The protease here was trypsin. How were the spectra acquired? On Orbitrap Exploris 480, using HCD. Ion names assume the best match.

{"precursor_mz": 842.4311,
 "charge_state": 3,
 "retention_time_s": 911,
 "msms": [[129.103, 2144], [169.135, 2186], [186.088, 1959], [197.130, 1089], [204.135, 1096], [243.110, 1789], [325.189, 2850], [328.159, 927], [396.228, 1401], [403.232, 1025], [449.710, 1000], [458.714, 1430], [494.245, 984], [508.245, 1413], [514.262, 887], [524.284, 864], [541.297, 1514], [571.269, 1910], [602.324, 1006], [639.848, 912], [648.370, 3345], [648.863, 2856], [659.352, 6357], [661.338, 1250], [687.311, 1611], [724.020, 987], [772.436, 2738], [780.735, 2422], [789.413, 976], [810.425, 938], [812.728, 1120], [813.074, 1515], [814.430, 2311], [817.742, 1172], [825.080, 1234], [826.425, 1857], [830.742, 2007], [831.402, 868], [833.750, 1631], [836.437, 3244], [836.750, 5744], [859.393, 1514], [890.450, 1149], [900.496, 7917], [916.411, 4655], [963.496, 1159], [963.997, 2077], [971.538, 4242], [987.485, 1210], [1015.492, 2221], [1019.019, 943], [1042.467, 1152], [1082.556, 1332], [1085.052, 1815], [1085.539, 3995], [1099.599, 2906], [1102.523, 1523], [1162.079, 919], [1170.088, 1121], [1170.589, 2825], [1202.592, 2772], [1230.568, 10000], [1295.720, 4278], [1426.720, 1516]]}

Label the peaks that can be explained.
204.135: y2
403.232: y4
602.324: y6
659.352: y7
772.436: y8
900.496: y10
971.538: y11
1099.599: y12
1295.720: y14
648.370: y14++
687.311: b7
859.393: b9
916.411: b10
458.714: b10++
1015.492: b11
508.245: b11++
1102.523: b12
1230.568: b14
1426.720: b16
129.103: y1-H2O
514.262: y5-NH3
1082.556: y12-NH3
639.848: y14-NH3++
1019.019: y23-H2O++
449.710: b10-H2O++
571.269: b13-H2O++
831.402: a9
1202.592: a14
836.437: precursor-H2O+++
836.750: precursor-NH3+++
169.135: int(PV-CO)
186.088: int(QG)
197.130: int(PV)
325.189: int(PVQ)
396.228: int(APVQ)
524.284: int(PVQAGA)

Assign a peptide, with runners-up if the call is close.
GARGETDTAGVSGAPVQAGAIGAQAQGK - 99%